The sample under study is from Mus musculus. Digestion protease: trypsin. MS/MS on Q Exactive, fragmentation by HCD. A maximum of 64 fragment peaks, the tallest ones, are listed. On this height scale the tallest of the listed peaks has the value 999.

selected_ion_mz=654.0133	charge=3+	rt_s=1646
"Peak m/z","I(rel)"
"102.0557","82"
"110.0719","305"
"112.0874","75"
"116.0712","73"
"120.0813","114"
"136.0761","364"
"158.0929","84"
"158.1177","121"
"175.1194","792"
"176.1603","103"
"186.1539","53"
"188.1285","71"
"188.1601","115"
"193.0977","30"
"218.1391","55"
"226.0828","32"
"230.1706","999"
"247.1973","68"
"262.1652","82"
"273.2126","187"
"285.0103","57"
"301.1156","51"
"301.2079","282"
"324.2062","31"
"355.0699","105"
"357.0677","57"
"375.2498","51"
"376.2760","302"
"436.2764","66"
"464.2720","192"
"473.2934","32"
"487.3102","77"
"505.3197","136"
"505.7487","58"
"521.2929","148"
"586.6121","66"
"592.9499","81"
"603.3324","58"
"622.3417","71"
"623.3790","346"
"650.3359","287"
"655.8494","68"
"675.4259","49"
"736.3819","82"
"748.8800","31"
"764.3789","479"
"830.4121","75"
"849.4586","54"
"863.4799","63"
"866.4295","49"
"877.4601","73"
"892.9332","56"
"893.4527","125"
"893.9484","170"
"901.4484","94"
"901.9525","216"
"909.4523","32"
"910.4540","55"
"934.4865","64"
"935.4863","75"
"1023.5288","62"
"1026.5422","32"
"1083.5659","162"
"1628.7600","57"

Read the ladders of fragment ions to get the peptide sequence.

Given a precursor m/z of 654.0133 and a charge of 3+, the neutral mass equals 1959.018 Da.

Take water plus a proton (19.018) as the start and read the y series from the C-terminus:
y1 175.1194: +156.1016 = R
y? 863.4799: +688.3605 = residues left unassigned
y? 1026.5422: +163.0623 = Y
y? 1083.5659: +57.0237 = G
Delta mass, final y ion to intact peptide (MH+): 876.46 = residues left unassigned

b-ion series, N-terminus onward, starting at 1.007 (a proton):
b1 301.2079: +300.2006 = A with the terminal +229.16
b2 464.2720: +163.0641 = Y
b3 521.2929: +57.0209 = G
b4 650.3359: +129.0430 = E
b5 764.3789: +114.0430 = N
b6 877.4601: +113.0812 = L/I
b7 934.4865: +57.0264 = G

These steps get as far as [TMT6plex]-AYGENLGY<gap 688.3605>R, leaving the gaps open. Leu and Ile weigh the same, so both are written L.

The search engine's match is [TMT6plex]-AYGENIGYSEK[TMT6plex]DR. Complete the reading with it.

688.3605 = SEK[TMT6plex]D (calculated 688.359)
Calculated mass 1959.010 Da; observed 1959.018 Da.

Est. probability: 99%
Fragment assignments: immonium E = 102.0557, immonium R-NH3 = 112.0874, immonium Y = 136.0761, y1-NH3 = 158.0929, y1 = 175.1194, intact tag = 230.1706, a1 = 273.2126, GEN internal = 301.1156, b1 = 301.2079, y3 2+ = 324.2062, a2 = 436.2764, b2 = 464.2720, K[TMT6plex]D internal = 473.2934, EK[TMT6plex] internal = 487.3102, b3 = 521.2929, a4 = 622.3417, b4 = 650.3359, y9 2+ = 655.8494, a5 = 736.3819, y11 2+ = 748.8800, b5 = 764.3789, y12 2+ = 830.4121, y5 = 863.4799, b6 = 877.4601, b12 2+ = 893.4527, b12 2+ isotope = 893.9484, b7 = 934.4865, b7 isotope = 935.4863, y6 = 1026.5422, y7 = 1083.5659